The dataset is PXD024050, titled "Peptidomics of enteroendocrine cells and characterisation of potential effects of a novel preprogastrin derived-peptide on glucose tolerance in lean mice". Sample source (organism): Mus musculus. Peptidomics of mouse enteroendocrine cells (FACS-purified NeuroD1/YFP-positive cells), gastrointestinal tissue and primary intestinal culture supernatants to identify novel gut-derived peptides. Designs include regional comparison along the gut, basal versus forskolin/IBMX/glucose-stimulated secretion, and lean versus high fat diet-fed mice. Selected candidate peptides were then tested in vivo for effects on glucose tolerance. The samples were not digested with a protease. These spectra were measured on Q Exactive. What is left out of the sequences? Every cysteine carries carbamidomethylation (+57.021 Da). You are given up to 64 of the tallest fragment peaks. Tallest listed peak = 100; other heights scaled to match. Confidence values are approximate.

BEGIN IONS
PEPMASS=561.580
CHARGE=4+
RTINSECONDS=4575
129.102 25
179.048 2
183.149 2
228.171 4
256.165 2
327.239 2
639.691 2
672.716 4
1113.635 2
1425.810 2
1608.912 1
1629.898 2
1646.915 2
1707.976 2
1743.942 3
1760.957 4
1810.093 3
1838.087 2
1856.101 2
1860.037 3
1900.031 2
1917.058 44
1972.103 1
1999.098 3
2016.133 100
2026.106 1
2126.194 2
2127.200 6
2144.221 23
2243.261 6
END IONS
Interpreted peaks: 179.048 y1, 1646.915 y15, 1760.957 y16, 1860.037 y17, 1917.058 y18, 639.691 y18 3+, 2016.133 y19, 672.716 y19 3+, 2144.221 y20, 228.171 b2, 327.239 b3, 1810.093 b17, 1425.810 y13-NH3, 1629.898 y15-NH3, 1743.942 y16-NH3, 1900.031 y18-NH3, 1999.098 y19-NH3, 2126.194 y20-H2O, 2127.200 y20-NH3, 256.165 int VGV
Possible identities:
  VKVGVNGFGRIGRLVTRAAIC | 0.90
Mods: only the fixed ones
Elemental formula: C98H171N33O25S
Calculated mass: 2242.2845 Da
Matched intensity: 83%
Cleavages seen: 8 of 20
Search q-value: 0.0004
Observed mass: 2242.291 Da
Order not fixed by the main ion series: G7-R17, A18-I20